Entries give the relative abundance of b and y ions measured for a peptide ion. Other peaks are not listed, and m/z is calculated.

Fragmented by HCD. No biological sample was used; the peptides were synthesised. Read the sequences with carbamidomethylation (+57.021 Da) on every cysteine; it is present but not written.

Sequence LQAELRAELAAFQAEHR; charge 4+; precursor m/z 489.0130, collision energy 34
156.593 5 y2++,
175.119 30 y1,
242.150 29 b2,
256.632 5 y4++,
312.178 41 y2,
313.187 10 b3,
320.662 7 y5++,
391.200 3 y10+++,
394.196 18 y6++,
429.714 10 y7++,
441.220 28 y3,
456.251 9 b8++,
465.233 5 y8++,
504.607 2 y13+++,
512.258 100 y4,
512.793 6 b9++,
547.622 2 y14+++,
548.311 5 b10++,
571.301 11 y15+++,
583.830 2 b11++,
613.987 2 y16+++,
640.316 68 y5,
699.865 2 y12++,
756.408 6 y13++,
756.912 5 b14++,
787.385 36 y6,
820.929 6 y14++,
821.433 6 b15++,
856.447 7 y15++,
858.422 21 y7,
911.495 5 b8,
929.459 7 y8,
1024.579 2 b9,
1042.543 1 y9,
1095.616 3 b10,
1166.653 5 b11

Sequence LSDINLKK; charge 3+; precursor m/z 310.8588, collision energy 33
147.113 80 y1,
201.123 100 b2,
275.208 87 y2,
308.213 6 y5++,
316.150 7 b3,
388.292 35 y3,
502.335 70 y4,
615.419 34 y5,
730.446 21 y6

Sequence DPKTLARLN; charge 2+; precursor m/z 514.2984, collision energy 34
133.061 19 y1,
213.087 7 b2,
246.145 2 y2,
341.182 4 b3,
391.730 3 b7++,
402.246 3 y3,
408.259 22 y7++,
442.230 2 b4,
448.272 31 b8++,
456.785 100 y8++,
473.283 11 y4,
555.314 3 b5,
586.367 22 y5,
626.351 5 b6,
687.415 77 y6,
815.510 12 y7

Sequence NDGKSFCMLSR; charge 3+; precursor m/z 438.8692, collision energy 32
175.119 28 y1,
188.121 3 y3++,
230.077 11 b2,
253.641 2 y4++,
262.151 55 y2,
287.099 25 b3,
325.151 1 b6++,
333.657 4 y5++,
375.235 100 y3,
405.166 2 b7++,
407.191 8 y6++,
450.707 2 y7++,
506.276 85 y4,
514.754 9 y8++,
543.265 29 y9++,
600.779 5 y10++,
649.294 7 b6,
666.306 31 y5,
813.375 19 y6,
900.407 48 y7,
1028.502 4 y8

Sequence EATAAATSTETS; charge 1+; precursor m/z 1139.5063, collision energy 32
201.087 27 b2,
207.098 13 y2,
302.135 35 b3,
336.140 5 y3,
373.172 45 b4,
444.209 100 b5,
515.246 78 b6,
616.294 42 b7,
696.305 7 y7,
703.326 7 b8